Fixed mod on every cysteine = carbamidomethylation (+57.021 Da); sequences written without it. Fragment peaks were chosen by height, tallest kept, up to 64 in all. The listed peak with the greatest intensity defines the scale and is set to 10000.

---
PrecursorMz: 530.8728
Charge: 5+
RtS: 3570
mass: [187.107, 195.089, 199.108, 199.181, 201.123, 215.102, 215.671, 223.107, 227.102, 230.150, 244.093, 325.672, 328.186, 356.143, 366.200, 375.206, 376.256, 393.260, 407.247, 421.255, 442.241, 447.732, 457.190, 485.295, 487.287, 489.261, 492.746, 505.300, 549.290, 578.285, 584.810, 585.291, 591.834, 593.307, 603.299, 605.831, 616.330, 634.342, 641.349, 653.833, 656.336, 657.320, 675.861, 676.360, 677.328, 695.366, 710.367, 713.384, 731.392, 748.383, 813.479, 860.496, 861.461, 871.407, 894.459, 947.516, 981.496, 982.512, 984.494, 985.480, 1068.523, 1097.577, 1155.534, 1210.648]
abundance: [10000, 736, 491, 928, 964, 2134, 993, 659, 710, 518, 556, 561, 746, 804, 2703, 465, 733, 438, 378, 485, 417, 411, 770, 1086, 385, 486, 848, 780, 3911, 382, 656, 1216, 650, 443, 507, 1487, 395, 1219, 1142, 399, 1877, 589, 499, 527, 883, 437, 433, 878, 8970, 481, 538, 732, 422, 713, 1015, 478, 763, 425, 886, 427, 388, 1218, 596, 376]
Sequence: DVLLGHPIHDVDIASSSYPEETKK, 99%
Modifications: none | Chemical formula: C117H184N30O40 | Monoisotopic mass: 2649.3286 Da | Error: -0.4 ppm | Explained intensity: 67% | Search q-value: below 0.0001 | From protein: CCA-adding enzyme (cca, Q8DUL8) | Species: Streptococcus mutans
Annotation:
187.107 → a2
195.089 → int. GH
199.108 → int. PE-CO
215.102 → b2
227.102 → int. PE
230.150 → int. TK
328.186 → b3
356.143 → int. PEE
366.200 → y6++
376.256 → y3
421.255 → int. LLGH
447.732 → y7++
457.190 → int. PEET
487.287 → y4-H2O
505.300 → y4
549.290 → b10++
578.285 → y10++
585.291 → int. PEETK
616.330 → y5-H2O
634.342 → y5
656.336 → b12++
677.328 → int. PIHDVD
713.384 → y6-H2O
731.392 → y6
894.459 → y7
981.496 → y8
1068.523 → y9
1097.577 → b10

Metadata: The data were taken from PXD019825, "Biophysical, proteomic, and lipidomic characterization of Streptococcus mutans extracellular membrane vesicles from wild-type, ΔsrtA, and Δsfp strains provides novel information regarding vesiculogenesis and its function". Sample origin: Streptococcus mutans serotype C. Recorded for this sample: material: cytoplasmic membrane; medium: Terleckyj defined medium; genotype: srtA deletion. Digestion of the proteins employed trypsin. MS/MS acquired on Q Exactive HF.